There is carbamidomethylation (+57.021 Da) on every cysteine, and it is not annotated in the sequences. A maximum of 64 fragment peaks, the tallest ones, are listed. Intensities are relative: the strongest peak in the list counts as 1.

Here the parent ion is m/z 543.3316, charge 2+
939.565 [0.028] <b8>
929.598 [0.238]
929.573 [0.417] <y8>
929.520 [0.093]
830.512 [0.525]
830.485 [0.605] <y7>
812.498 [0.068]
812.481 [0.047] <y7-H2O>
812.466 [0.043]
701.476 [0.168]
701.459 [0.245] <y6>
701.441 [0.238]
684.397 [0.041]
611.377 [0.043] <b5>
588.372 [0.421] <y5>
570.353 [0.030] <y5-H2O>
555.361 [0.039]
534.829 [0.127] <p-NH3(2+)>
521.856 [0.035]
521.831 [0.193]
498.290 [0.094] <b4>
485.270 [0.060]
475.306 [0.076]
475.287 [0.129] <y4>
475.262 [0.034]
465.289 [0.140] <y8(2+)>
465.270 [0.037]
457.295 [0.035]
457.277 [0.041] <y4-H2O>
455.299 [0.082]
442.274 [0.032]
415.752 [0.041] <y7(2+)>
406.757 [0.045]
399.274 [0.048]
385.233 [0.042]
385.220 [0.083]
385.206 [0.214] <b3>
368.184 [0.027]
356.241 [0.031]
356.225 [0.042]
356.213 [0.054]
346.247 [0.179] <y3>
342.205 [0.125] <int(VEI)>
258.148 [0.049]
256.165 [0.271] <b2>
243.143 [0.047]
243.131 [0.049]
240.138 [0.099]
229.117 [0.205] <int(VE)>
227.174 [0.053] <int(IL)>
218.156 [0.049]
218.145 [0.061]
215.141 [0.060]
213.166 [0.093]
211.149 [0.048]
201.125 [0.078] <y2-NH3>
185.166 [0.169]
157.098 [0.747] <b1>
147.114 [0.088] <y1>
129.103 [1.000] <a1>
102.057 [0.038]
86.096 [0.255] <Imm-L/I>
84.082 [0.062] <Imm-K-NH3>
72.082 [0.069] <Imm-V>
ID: [+43.0058]-IVEILEKAK [85%]
Error: -0.5 ppm
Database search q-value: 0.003
Protein's organism: Streptomyces globisporus

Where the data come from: Sample from Streptomyces globisporus. Recorded for this sample: strain: M1 (rhizosphere isolate); material: mycelium (intracellular proteins); time: 3 days; extract: tryptic/Lys-C peptides of TCA-precipitated protein. The digesting enzyme was trypsin. MS/MS acquired on TripleTOF 5600.